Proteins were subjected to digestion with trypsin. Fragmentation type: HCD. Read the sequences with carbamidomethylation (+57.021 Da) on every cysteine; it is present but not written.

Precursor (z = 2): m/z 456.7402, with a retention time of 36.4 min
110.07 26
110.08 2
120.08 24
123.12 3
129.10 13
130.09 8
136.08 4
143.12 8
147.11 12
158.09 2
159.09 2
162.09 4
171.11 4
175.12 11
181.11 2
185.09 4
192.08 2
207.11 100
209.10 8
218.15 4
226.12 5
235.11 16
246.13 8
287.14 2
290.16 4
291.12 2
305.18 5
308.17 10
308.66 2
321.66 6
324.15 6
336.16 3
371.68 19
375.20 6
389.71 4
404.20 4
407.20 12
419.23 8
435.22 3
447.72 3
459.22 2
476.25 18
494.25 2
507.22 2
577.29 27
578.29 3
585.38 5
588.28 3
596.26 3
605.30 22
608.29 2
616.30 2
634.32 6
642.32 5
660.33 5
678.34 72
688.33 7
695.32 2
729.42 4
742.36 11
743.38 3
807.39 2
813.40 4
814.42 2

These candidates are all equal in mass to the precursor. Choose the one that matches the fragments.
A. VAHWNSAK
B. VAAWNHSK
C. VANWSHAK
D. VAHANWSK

A.

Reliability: 0.99
Peak annotations:
- 110.07: immonium H
- 605.30: y5
- 371.68: y6(2+)
- 476.25: b4-18
- 129.10: y1-18
- 407.20: y7(2+)
- 147.11: y1
- 742.36: y6
- 308.17: b3
- 130.09: y1-17
- 419.23: y4
- 143.12: a2
- 305.18: y3
- 171.11: b2
- 813.40: y7
- 218.15: y2
- 290.16: b3-18
- 588.28: y5-17
- 695.32: b6
- 159.09: immonium W
- 608.29: b5
- 494.25: b4